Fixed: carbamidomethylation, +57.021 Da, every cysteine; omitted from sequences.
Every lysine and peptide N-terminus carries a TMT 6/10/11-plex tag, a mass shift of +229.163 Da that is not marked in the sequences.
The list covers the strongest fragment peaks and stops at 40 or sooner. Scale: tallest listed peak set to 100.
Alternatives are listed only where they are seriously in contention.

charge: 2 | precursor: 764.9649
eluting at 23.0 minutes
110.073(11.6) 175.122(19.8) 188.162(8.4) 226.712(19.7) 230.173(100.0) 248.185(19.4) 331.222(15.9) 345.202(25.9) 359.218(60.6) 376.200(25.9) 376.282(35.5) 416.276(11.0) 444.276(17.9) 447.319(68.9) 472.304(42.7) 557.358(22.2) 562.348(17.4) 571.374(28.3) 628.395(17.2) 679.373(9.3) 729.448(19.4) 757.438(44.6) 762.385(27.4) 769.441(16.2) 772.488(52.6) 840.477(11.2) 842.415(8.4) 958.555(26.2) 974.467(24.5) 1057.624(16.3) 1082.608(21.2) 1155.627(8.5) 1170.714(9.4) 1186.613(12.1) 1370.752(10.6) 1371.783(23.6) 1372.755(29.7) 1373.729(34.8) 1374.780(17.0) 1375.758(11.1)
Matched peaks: 376.282: y1, 447.319: y2, 562.348: y3, 772.488: y5, 958.555: y7, 1057.624: y8, 1170.714: y9, 359.218: b1, 472.304: b2, 571.374: b3, 628.395: b4, 757.438: b5, 1082.608: b8, 331.222: a1, 729.448: a5, 230.173: tag ion
Best match: EIVGEPIDAK, firm
Mods: only the fixed ones
Elemental formula: C63[13C]8H119N13[15N]2O21
Calculated mass: 1527.8914 Da
Backbone bonds with an ion: 8 of 9
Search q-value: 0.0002
Precursor neutral mass: 1527.915 Da

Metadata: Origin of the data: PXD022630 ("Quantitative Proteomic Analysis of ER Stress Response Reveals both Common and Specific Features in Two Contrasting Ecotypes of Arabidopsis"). The biological source of the sample is Arabidopsis thaliana. The sample: material: whole seedlings. Proteins were proteolysed with trypsin. Recorded with HCD fragmentation (instrument: Q Exactive).